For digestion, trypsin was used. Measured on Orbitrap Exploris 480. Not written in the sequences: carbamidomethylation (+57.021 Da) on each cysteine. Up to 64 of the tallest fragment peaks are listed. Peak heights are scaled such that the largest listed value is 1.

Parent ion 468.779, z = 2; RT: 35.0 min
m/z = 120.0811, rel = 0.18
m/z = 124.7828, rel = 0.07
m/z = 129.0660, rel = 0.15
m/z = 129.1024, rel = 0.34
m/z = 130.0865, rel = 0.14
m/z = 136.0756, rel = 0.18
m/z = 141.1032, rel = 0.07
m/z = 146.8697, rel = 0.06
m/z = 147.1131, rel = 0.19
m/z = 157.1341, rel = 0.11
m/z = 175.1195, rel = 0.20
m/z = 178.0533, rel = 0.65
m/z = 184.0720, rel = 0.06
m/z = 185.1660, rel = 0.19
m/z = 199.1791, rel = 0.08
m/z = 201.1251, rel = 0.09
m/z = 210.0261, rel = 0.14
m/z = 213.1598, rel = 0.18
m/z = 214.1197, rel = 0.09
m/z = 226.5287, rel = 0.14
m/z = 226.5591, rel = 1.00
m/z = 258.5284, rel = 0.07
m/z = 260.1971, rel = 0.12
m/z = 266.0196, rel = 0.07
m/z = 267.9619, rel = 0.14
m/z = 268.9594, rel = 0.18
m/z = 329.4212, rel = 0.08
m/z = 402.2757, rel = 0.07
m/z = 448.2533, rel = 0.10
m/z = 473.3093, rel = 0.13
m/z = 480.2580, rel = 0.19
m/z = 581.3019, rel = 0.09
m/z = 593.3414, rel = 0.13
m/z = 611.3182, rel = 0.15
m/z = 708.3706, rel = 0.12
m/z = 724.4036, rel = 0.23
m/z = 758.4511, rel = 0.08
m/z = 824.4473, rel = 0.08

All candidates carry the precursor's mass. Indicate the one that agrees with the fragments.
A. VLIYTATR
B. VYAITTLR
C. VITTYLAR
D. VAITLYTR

Option A. Per candidate, the matched b and y ions number 5 for A, 1 for B, 3 for C and 1 for D.

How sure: secure, 98%
Annotated peaks: 724.4036 = y6, 175.1195 = y1, 185.1660 = a2, 136.0756 = imm Y, 213.1598 = b2, 611.3182 = y5, 448.2533 = y4